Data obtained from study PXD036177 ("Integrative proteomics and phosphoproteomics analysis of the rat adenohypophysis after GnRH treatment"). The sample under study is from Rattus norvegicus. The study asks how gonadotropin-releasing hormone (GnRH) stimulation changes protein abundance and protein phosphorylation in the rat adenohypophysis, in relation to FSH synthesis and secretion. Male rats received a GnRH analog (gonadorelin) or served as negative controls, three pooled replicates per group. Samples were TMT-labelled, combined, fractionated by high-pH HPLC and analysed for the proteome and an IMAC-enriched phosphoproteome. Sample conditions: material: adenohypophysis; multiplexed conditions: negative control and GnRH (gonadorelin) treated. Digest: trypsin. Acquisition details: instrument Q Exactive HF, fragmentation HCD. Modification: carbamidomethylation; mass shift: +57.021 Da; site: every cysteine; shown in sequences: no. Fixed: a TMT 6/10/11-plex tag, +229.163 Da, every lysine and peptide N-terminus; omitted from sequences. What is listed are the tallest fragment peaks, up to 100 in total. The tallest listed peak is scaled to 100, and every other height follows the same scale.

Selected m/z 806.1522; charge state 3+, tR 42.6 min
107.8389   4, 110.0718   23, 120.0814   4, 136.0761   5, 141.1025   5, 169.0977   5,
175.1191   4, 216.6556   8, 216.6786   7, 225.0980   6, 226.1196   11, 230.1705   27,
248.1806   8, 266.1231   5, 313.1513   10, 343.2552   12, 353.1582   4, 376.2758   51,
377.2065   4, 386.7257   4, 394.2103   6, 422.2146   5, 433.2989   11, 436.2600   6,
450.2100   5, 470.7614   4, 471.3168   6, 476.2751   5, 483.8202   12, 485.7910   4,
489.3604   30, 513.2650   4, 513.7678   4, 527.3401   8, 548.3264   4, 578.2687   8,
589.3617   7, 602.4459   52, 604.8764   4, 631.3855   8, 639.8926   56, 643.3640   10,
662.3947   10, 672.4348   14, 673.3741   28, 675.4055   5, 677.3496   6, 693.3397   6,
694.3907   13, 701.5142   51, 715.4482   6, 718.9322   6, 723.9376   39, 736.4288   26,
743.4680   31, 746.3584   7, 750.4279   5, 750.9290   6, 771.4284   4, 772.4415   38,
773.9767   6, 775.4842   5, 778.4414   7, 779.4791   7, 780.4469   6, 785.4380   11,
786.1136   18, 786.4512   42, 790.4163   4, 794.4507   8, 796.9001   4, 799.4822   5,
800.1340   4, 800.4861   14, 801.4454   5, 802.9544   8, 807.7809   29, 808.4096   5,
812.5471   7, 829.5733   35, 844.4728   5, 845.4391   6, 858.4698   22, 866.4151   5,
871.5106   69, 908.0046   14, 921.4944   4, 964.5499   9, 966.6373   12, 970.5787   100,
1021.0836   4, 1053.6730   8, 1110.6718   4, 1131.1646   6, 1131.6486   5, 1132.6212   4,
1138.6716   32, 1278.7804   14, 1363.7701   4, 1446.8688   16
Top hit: LQSDVVVPAPQSHQVLIK
How sure: near certain, 99%
Other possibilities: -
PTMs: only the fixed ones
Formula: C104[13C]8H188N26[15N]2O30
Calculated monoisotopic mass: 2415.4255 Da
Share of listed intensity explained: 65%
Order taken from the database: S3-D4, P10-Q11
Fragment annotation: 376.28: y(1) | 489.36: y(2) | 602.45: y(3) | 701.51: y(4) | 829.57: y(5) | 966.64: y(6) | 483.82: y(6)²⁺ | 1053.67: y(7) | 527.34: y(7)²⁺ | 1278.78: y(9) | 639.89: y(9)²⁺ | 675.41: y(10)²⁺ | 1446.87: y(11) | 723.94: y(11)²⁺ | 343.26: b(1) | 471.32: b(2) | 673.37: b(4) | 772.44: b(5) | 871.51: b(6) | 970.58: b(7) | 1138.67: b(9) | 1363.77: b(11) | 858.47: b(14)²⁺ | 908.00: b(15)²⁺ | 964.55: b(16)²⁺ | 1021.08: b(17)²⁺ | 812.55: y(5)-NH3 | 631.39: y(9)-NH3²⁺ | 785.44: b(13)-H2O²⁺ | 1110.67: a(9) | 141.10: int. PA-CO | 169.10: int. PA | 225.10: int. SH | 226.12: int. PQ | 266.12: int. HQ | 313.15: int. PQS | 353.16: int. QSH | 394.21: int. PAPQ | 450.21: int. PQSH | 578.27: int. PQSHQ | 110.07: imm H | 230.17: tag ion